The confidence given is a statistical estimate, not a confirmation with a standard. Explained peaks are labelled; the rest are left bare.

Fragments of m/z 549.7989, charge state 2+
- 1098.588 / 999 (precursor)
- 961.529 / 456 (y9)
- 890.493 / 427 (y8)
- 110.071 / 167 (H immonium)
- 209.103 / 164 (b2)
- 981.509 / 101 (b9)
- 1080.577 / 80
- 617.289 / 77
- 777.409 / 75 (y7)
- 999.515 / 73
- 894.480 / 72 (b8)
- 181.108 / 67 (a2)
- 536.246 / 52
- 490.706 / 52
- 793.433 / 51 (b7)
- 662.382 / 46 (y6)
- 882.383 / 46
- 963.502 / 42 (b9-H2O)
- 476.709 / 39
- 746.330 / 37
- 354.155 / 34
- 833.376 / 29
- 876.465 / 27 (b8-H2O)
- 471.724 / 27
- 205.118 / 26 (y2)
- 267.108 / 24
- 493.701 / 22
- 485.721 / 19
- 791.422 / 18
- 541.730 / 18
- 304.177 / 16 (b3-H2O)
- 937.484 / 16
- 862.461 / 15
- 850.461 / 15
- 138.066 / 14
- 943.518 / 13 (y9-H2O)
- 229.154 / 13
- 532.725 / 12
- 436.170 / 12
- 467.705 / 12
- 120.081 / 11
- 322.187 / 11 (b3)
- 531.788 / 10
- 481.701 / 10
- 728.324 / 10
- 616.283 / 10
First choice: HAIDRVTTSV, 99%
Chemical formula: C46H79N15O16
Mass error: +0.3 ppm
Explained intensity: 77%
Backbone bonds with an ion: 7 of 9
Protein's organism: Homo sapiens
Observed mass: 1097.583 Da
Order not fixed by the main ion series: R5-T7

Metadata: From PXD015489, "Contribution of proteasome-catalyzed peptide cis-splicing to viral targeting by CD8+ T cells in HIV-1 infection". The sample under study is from Homo sapiens. Experimental condition: strain: CD4.221 HLA-C*03:03 transfectant; material: B cell line cells; treatment: HIV-1 NL4-3 infection; extract: HLA class I-bound peptides (W6/32 immunoprecipitation). No protease step here; the peptides were measured undigested. The measurements were made on Orbitrap Fusion Lumos.